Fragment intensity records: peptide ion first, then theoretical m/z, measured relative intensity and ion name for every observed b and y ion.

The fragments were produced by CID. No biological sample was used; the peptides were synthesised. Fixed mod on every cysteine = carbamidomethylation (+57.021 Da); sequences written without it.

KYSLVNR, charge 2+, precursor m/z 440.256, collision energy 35
175.119;172 <y1>,
289.162;345 <y2>,
292.166;862 <b2>,
376.208;345 <y6++>,
388.230;1035 <y3>,
492.282;172 <b4>,
501.314;690 <y4>,
588.346;6895 <y5>,
591.350;172 <b5>,
751.410;10000 <y6>

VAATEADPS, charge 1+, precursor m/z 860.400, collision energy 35
472.240;600 <b5>,
543.277;1000 <b6>,
619.257;700 <y6>,
658.304;10000 <b7>,
690.294;600 <y7>,
755.357;2500 <b8>

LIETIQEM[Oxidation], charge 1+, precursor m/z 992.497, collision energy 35
295.096;500 <y2>,
356.218;500 <b3>,
423.154;7598 <y3>,
457.266;2300 <b4>,
536.238;2400 <y4>,
570.350;3701 <b5>,
637.286;3701 <y5>,
698.408;4700 <b6>,
766.329;2900 <y6>,
827.451;10000 <b7>

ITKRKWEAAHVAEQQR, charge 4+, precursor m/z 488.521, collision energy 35
175.119;100 <y1>,
215.139;100 <b2>,
303.178;200 <y2>,
314.219;400 <b5++>,
316.162;200 <y5++>,
365.696;1000 <y6++>,
407.900;3401 <b10+++>,
431.236;2200 <y3>,
434.225;300 <y7++>,
440.923;2900 <b11+++>,
442.218;200 <y11+++>,
464.602;2300 <b12+++>,
469.744;300 <y8++>,
471.780;300 <b7++>,
505.262;400 <y9++>,
507.298;700 <b8++>,
536.950;500 <y13+++>,
542.817;500 <b9++>,
550.302;400 <b14+++>,
560.279;3601 <y4>,
569.784;400 <y10++>,
579.648;3000 <y14+++>,
592.988;100 <b15+++>,
611.346;10000 <b10++>,
613.331;2600 <y15+++>,
627.430;200 <b5>,
631.316;5098 <y5>,
660.880;900 <b11++>,
662.823;600 <y11++>,
696.399;200 <b12++>,
730.384;700 <y6>,
760.920;200 <b13++>

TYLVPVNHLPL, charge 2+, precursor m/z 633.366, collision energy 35
229.155;500 <y2>,
265.118;1400 <b2>,
378.202;3601 <b3>,
395.235;300 <y7++>,
477.271;2800 <b4>,
479.298;100 <y4>,
501.311;400 <y9++>,
519.293;100 <b9++>,
567.819;700 <b10++>,
582.842;100 <y10++>,
593.341;200 <y5>,
789.462;10000 <y7>,
888.530;1600 <y8>,
1001.614;1300 <y9>,
1037.578;1300 <b9>

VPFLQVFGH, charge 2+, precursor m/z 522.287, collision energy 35
156.077;500 <y1>,
197.128;1400 <b2>,
213.098;1400 <y2>,
344.197;1000 <b3>,
360.167;2600 <y3>,
424.227;1300 <y7++>,
457.281;1400 <b4>,
459.235;3301 <y4>,
472.753;10000 <y8++>,
585.340;1600 <b5>,
587.294;3201 <y5>,
684.408;1100 <b6>,
700.378;2700 <y6>,
831.476;600 <b7>,
847.446;4600 <y7>,
888.498;800 <b8>,
944.499;1000 <y8>

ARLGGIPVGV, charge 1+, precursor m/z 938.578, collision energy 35
341.230;588 <b3>,
371.229;10000 <y4>,
455.272;3530 <b5>,
568.357;5884 <b6>,
711.440;588 <y8>,
764.478;2354 <b8>,
821.499;4119 <b9>,
867.541;588 <y9>